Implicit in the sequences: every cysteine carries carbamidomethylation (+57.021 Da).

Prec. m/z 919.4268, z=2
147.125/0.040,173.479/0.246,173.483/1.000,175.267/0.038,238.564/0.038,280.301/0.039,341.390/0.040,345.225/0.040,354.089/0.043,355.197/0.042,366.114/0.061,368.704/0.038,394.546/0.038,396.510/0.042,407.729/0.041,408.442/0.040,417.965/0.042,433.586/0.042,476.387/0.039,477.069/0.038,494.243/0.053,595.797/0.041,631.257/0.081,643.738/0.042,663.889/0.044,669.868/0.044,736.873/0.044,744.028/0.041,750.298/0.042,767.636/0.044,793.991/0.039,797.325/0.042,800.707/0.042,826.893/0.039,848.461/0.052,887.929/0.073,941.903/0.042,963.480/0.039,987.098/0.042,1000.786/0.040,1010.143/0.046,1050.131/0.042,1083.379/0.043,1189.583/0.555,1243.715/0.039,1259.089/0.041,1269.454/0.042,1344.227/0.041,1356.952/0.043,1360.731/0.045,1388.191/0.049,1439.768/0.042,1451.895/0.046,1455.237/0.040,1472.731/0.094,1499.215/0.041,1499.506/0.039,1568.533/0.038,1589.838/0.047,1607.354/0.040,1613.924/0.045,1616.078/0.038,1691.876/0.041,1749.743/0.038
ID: M[+15.9949]SMPSVPEDQFVEAVR
Match confidence: weak, 50%
Alternatives: MSM[+15.9949]PSVPEDQFVEAVR (weak, 40%)
The doubt is over which residue is modified.
From protein: Branched-chain-amino-acid aminotransferase (CHLRE_05g245900v5, A0A2K3DS60) | Protein positions: 146-161 | Protein's organism: Chlamydomonas reinhardtii | Measured neutral mass: 1836.839 Da
Identified fragments, taking the likeliest candidate:
345.23 y(3)
366.11 b(3)
631.26 b(6)-H2O
736.87 y(13)^2
848.46 y(7)
963.48 y(8)
1189.58 y(10)
1472.73 y(13)

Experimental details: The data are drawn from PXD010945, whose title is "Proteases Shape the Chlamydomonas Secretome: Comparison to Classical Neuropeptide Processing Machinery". Biological source: Chlamydomonas reinhardtii. Conditions of this sample: material: soluble secretome of mating gametes; extract: SDS-PAGE gel slice, tryptic digest. The protease used was trypsin. Instrument: Orbitrap Fusion, HCD.